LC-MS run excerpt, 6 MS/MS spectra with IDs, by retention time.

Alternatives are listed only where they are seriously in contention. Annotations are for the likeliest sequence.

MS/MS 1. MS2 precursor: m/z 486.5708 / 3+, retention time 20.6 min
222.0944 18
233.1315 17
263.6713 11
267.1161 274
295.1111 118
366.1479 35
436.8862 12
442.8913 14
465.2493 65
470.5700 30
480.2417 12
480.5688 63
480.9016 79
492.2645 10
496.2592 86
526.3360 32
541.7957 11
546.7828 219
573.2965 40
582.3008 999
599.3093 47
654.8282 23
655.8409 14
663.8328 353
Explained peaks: 496.2592 y9²⁺ | 546.7828 y10²⁺ +T | 582.3008 y11²⁺ +A | 663.8328 y12²⁺ +Y | 442.8913 y12³⁺ | 295.1111 b2 +MY | 366.1479 b3 +A | 573.2965 y11-H2O²⁺ | 654.8282 y12-H2O²⁺ | 267.1161 a2 | 480.5688 precursor-H2O³⁺ | 480.9016 precursor-H2O³⁺ iso1
Rank 1: MYATGTGVVRSC(cam)R, probability 0.90
Modifications: carbamidomethylation on C12
Observed mass: 1456.691 Da
Order taken from the database: G5-R13

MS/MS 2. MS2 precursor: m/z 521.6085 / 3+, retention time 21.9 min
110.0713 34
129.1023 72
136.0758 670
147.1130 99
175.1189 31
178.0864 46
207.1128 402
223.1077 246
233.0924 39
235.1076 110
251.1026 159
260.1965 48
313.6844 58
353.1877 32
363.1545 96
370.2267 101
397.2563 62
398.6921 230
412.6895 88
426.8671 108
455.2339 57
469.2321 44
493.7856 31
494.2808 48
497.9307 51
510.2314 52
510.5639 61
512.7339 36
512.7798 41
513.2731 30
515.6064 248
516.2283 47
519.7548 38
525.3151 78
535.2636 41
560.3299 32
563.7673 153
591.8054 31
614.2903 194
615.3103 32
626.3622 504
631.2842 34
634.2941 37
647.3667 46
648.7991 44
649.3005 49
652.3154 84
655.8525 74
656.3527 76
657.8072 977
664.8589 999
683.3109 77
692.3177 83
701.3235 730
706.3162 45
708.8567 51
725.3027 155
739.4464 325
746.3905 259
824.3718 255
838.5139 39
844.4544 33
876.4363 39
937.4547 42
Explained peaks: 147.1130 y1 +K | 260.1965 y2 +L | 397.2563 y3 +H | 525.3151 y4 +Q | 626.3622 y5 +T | 313.6844 y5²⁺ | 739.4464 y6 +L | 370.2267 y6²⁺ | 838.5139 y7 +V | 664.8589 y11²⁺ | 746.3905 y12²⁺ +Y | 497.9307 y12³⁺ | 235.1076 b2 +AY | 725.3027 b6 | 363.1545 b6²⁺ | 824.3718 b7 +V | 412.6895 b7²⁺ | 937.4547 b8 +L | 469.2321 b8²⁺ | 519.7548 b9²⁺ +T | 652.3154 b11²⁺ +QH | 708.8567 b12²⁺ +L | 129.1023 y1-H2O | 655.8525 y11-H2O²⁺ | 207.1128 a2 | 515.6064 precursor-H2O³⁺ | 223.1077 int YS-CO | 233.0924 int YS-H2O | 251.1026 int YS | 110.0713 Imm-H | 136.0758 Imm-Y | 656.3527 y11-H2O²⁺ iso1
Rank 1: AYSRSC(cam)VLTQHLK, probability 0.99
Modifications: carbamidomethylation on C6
Observed mass: 1561.804 Da
Order taken from the database: S3-C6

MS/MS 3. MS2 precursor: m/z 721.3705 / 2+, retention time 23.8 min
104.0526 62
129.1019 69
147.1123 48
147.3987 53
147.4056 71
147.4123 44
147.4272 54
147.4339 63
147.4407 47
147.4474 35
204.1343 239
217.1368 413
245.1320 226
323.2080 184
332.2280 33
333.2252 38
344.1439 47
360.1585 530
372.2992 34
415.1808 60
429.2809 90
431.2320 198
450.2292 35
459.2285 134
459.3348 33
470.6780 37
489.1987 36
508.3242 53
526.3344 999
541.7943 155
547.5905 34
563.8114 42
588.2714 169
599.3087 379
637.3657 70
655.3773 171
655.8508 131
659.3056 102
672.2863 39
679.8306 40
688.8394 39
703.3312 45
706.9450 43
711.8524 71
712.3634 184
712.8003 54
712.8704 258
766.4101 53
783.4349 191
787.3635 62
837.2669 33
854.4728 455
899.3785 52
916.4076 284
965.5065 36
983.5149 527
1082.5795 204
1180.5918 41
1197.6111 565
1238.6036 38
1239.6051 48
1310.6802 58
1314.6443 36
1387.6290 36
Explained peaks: 147.1123 y1 +K | 204.1343 y2 +G | 332.2280 y3 +K | 429.2809 y4 +P | 526.3344 y5 +P | 655.3773 y6 +E | 783.4349 y7 +Q | 854.4728 y8 +A | 983.5149 y9 +E | 1082.5795 y10 +V | 541.7943 y10²⁺ | 1197.6111 y11 +D | 599.3087 y11²⁺ | 655.8508 y12²⁺ +L | 245.1320 b2 +ML | 360.1585 b3 +D | 459.2285 b4 +V | 588.2714 b5 +E | 659.3056 b6 +A | 787.3635 b7 +Q | 916.4076 b8 +E | 1238.6036 b11 +PPK | 129.1019 y1-H2O | 637.3657 y6-H2O | 766.4101 y7-NH3 | 965.5065 y9-H2O | 1180.5918 y11-NH3 | 899.3785 b8-NH3 | 217.1368 a2 | 431.2320 a4 | 712.3634 precursor-H2O²⁺ | 323.2080 int PPK | 344.1439 int DVE | 415.1808 int DVEA | 104.0526 Imm-M | 712.8704 precursor-H2O²⁺ iso1 | 1239.6051 b11 iso1
Rank 1: MLDVEAQEPPKGK, probability 0.99
Modifications: none
Observed mass: 1440.726 Da
Order taken from the database: none

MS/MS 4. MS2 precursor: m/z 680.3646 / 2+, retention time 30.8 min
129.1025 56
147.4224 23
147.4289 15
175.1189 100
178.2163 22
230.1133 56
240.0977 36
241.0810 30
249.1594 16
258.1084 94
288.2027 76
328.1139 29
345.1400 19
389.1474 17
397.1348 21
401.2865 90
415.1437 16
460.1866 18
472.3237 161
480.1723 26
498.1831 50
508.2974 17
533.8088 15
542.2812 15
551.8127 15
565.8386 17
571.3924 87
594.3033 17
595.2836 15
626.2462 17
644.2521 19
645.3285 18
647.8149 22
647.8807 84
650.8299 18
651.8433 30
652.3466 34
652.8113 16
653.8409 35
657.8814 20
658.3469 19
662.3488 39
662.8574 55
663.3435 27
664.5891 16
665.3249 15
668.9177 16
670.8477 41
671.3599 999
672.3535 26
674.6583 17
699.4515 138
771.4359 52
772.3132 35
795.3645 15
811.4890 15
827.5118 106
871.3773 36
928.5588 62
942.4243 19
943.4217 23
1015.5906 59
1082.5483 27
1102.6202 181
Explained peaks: 175.1189 y1 +R | 288.2027 y2 +L | 401.2865 y3 +L | 472.3237 y4 +A | 571.3924 y5 +V | 699.4515 y6 +Q | 827.5118 y7 +Q | 928.5588 y8 +T | 1015.5906 y9 +S | 508.2974 y9²⁺ | 1102.6202 y10 +S | 551.8127 y10²⁺ | 258.1084 b2 +QE | 345.1400 b3 +S | 240.0977 b2-H2O | 241.0810 b2-NH3 | 328.1139 b3-NH3 | 415.1437 b4-NH3 | 644.2521 b6-NH3 | 772.3132 b7-NH3 | 871.3773 b8-NH3 | 942.4243 b9-NH3 | 230.1133 a2 | 671.3599 precursor-H2O²⁺ | 943.4217 b9-NH3 iso1
Rank 1: QESSTQQVALLR, probability 0.99
Modifications: none
Observed mass: 1358.715 Da
Order taken from the database: Q1-E2

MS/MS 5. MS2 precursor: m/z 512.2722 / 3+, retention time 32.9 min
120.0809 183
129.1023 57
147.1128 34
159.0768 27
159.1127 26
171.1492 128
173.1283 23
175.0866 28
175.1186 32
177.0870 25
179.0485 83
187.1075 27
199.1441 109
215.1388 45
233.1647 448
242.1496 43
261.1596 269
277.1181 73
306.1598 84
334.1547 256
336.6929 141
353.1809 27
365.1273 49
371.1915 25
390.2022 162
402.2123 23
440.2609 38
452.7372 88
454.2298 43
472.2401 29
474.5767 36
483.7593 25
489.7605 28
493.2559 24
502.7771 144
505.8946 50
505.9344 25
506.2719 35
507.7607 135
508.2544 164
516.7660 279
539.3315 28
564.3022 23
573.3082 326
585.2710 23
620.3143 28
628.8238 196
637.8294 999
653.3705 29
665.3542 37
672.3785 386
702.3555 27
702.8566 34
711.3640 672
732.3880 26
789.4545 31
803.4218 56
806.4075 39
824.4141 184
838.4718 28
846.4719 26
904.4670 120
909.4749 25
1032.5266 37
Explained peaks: 175.1186 y1 +R | 672.3785 y6 | 336.6929 y6²⁺ | 803.4218 y7 +M | 402.2123 y7²⁺ | 904.4670 y8 +T | 452.7372 y8²⁺ | 1032.5266 y9 +Q | 516.7660 y9²⁺ | 573.3082 y10²⁺ +I | 637.8294 y11²⁺ +E | 711.3640 y12²⁺ +F | 474.5767 y12³⁺ | 261.1596 b2 +IF | 390.2022 b3 +E | 732.3880 b6 +IQT | 507.7607 y9-H2O²⁺ | 508.2544 y9-NH3²⁺ | 564.3022 y10-H2O²⁺ | 628.8238 y11-H2O²⁺ | 702.3555 y12-H2O²⁺ | 702.8566 y12-NH3²⁺ | 233.1647 a2 | 506.2719 precursor-H2O³⁺ | 242.1496 int IQ | 277.1181 int FE | 353.1809 int EIQ-H2O | 371.1915 int EIQ | 472.2401 int EIQT | 120.0809 Imm-F
Rank 1: IFEIQTMPNGKTR, probability 0.99
Modifications: none
Observed mass: 1533.795 Da
Order taken from the database: P8-T12

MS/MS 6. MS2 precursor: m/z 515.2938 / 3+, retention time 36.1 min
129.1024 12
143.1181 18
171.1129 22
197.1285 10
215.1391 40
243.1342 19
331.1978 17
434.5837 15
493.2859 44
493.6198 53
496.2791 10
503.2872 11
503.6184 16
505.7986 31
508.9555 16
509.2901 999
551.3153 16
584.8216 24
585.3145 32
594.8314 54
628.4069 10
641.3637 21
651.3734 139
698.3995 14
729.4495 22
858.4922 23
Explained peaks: 551.3153 y9²⁺ | 594.8314 y10²⁺ +S | 651.3734 y11²⁺ +L | 434.5837 y11³⁺ | 243.1342 b2 +EI | 129.1024 y1-H2O | 215.1391 a2 | 509.2901 precursor-H2O³⁺ | 143.1181 int VA-CO | 171.1129 int VA
Rank 1: EILSHMQKVALFK, probability 0.90
Modifications: none
Observed mass: 1542.860 Da
Order taken from the database: E1-I2, H5-K13

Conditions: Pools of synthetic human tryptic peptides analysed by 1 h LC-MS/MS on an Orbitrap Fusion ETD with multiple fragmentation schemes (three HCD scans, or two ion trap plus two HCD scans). Acquired with HCD fragmentation. These are synthetic peptides, not a digest.